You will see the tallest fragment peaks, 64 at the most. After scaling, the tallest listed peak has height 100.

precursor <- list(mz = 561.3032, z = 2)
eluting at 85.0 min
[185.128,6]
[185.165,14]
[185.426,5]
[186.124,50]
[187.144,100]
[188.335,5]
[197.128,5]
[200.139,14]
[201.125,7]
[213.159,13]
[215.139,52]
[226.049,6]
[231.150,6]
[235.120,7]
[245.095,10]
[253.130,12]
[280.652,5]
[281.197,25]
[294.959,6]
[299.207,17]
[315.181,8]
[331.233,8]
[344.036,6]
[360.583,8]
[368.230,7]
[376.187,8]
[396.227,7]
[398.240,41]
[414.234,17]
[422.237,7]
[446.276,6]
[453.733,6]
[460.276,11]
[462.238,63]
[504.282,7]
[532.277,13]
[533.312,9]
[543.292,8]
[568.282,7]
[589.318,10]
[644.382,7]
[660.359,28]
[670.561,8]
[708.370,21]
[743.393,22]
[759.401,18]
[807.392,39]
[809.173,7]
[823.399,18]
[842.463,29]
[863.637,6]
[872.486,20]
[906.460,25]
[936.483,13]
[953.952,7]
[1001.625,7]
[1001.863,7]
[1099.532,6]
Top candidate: GKLDFVPM[+15.9949]AK 0.90
Formula: C51H84N12O14S; Calculated mass: 1120.5951 Da; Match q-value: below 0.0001; Organism: Chlorobaculum tepidum; Observed mass: 1120.592 Da; Residues whose order the peaks leave open: G1-K2, F5-V6, P7-K10
Ion assignments: 186.124 -> b2, 200.139 -> y2-H2O, 201.125 -> y2-NH3, 281.197 -> b3-H2O, 299.207 -> b3, 376.187 -> int(LDF), 396.227 -> b4-H2O, 398.240 -> y4-CH4SO, 414.234 -> b4, 462.238 -> y4, 504.282 -> int(KLDF), 543.292 -> b5-H2O, 708.370 -> y6, 759.401 -> y7-CH4SO, 823.399 -> y7, 872.486 -> y8-CH4SO, 936.483 -> y8
Probable second peptide in the scan: TLVM[+15.9949]AEEALK (2+, m/z 560.80): 215.139 -> b2, 331.233 -> y3, 460.276 -> y4, 532.277 -> b5, 589.318 -> y5, 660.359 -> y6, 807.392 -> y7, 906.460 -> y8

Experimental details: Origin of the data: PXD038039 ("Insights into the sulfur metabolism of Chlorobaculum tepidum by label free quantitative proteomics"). Source organism: Chlorobaculum tepidum TLS. Experimental condition: material: whole cell lysate; time: 40 hours post incubation. Digest: trypsin. Peptides were fragmented with HCD.